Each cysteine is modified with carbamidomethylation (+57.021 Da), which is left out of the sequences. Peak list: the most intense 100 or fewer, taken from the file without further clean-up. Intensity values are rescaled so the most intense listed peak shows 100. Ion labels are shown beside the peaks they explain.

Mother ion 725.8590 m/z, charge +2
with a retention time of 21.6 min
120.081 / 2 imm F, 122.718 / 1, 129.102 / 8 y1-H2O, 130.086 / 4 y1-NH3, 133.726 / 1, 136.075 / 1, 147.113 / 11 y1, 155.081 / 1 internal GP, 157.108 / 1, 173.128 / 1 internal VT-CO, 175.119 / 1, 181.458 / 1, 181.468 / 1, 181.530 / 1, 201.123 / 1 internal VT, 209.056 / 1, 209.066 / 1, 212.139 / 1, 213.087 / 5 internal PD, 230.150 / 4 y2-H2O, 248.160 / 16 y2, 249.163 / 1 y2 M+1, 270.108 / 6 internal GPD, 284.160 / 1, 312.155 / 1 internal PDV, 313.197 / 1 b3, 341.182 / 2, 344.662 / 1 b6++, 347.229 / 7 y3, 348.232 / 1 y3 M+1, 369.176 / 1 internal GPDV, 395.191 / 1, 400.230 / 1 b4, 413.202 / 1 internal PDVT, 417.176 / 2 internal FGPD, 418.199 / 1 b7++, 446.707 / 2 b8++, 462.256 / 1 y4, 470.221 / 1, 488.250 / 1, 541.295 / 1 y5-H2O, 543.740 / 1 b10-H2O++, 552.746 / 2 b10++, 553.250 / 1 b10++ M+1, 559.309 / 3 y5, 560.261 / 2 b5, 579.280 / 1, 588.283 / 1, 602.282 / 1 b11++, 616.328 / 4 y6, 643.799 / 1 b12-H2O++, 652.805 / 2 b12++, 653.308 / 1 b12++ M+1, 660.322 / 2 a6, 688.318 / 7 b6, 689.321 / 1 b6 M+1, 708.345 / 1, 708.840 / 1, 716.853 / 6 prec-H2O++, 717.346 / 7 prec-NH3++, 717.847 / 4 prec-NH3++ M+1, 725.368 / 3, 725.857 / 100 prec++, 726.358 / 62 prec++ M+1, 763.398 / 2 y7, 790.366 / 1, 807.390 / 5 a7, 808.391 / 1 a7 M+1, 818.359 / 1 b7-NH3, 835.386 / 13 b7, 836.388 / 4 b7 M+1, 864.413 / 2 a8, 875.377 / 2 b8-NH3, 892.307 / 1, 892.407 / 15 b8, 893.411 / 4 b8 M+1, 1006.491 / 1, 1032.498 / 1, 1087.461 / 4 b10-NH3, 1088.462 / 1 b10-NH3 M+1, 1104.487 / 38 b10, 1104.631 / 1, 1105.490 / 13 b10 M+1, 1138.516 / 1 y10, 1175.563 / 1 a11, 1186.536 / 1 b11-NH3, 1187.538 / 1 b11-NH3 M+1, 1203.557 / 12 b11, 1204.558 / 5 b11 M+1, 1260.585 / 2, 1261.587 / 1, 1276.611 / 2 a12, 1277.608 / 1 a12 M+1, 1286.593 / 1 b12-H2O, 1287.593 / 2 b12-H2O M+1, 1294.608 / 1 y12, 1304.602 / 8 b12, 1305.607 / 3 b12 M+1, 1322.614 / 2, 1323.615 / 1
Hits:
#1 RGVSCQFGPDVTK: 99%
Modified residues: only the fixed ones | Molecular formula: C61H99N19O20S | Calculated mass: 1449.7034 Da | Matched intensity: 94% | Cleavages seen: 11 of 12 | Source protein: Serine/threonine-protein phosphatase 5 (PPP5C, P53041) | Protein positions: 400-412 | Order not fixed by the main ion series: G2-V3

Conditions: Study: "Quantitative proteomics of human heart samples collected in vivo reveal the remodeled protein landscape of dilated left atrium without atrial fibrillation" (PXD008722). Sampled organism(s): Homo sapiens. Experimental condition: material: right atrium biopsy; clinical group: mitral valve regurgitation; fraction: 7. Digestion was done with trypsin. Instrument = Q Exactive; fragmentation = HCD.